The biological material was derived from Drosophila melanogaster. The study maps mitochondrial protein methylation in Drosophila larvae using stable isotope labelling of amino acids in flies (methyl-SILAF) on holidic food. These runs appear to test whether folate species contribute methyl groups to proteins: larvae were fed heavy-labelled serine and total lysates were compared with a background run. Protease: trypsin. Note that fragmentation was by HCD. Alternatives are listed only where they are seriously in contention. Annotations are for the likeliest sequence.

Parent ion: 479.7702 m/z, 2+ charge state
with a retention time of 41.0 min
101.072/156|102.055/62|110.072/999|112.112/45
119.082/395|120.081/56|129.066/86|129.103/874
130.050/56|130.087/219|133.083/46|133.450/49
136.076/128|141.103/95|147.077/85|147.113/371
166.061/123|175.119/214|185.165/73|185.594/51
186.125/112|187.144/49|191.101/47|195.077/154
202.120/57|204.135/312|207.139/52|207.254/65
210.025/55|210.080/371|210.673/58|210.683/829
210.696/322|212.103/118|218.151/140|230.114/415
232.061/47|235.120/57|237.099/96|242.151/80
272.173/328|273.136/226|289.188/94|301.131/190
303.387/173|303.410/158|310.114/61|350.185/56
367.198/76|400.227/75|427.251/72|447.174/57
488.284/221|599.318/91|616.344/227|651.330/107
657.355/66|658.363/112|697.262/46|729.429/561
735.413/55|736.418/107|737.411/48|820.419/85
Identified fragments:
| m/z | ion |
|---|---|
| 101.072 | imm(Q) |
| 129.103 | y1-H2O |
| 130.087 | y1-NH3 |
| 147.113 | y1 |
| 202.120 | a2 |
| 212.103 | b2-H2O |
| 218.151 | y2 |
| 230.114 | b2 |
| 289.188 | y3 |
| 488.284 | y5 |
| 599.318 | y6-NH3 |
| 616.344 | y6 |
| 729.429 | y7 |
Peptide candidates:
* TQLQAQAAK [very high, 99%]
Mods: none
Formula: C40H71N13O14
Calculated monoisotopic mass: 957.5243 Da
Precursor mass error: +1.6 ppm
Share of listed intensity explained: 32%
Bonds covered: 6 of 8
Precursor neutral mass: 957.526 Da
Likely also present: GDHHFYGK (2+, m/z 480.72): y2 204.135, b3 310.114, y3 367.198, b4 447.174, y5 651.330